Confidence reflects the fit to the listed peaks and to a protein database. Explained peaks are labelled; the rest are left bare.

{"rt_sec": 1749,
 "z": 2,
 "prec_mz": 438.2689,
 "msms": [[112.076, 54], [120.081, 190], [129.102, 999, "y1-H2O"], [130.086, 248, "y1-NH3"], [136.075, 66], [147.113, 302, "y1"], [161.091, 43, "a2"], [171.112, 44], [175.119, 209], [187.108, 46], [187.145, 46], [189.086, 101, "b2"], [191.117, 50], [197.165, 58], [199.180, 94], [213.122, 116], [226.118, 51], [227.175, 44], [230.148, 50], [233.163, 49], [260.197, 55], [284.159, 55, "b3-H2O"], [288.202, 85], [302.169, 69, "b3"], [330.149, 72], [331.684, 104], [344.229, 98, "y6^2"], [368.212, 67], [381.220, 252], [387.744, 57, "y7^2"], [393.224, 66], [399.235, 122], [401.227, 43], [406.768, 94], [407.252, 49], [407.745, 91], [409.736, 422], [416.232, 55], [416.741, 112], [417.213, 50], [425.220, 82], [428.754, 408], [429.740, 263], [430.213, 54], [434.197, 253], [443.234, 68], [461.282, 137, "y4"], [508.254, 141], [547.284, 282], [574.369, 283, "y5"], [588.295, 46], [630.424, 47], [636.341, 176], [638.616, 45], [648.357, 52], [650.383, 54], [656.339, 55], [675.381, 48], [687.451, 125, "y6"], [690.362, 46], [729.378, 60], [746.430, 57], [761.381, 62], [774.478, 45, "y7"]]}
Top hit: TSILARSK
P(correct): 0.99
PTMs: none
Elemental formula: C37H70N12O12
Precursor mass error: -0.4 ppm
Explained intensity: 33%
Backbone bonds with an ion: 5 of 7
Observed mass: 874.523 Da
Stretches of unproven order: A5-S7

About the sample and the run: Conditions of this sample: run type: standard. These are HCD spectra. No biological sample was used; the peptides were synthesised.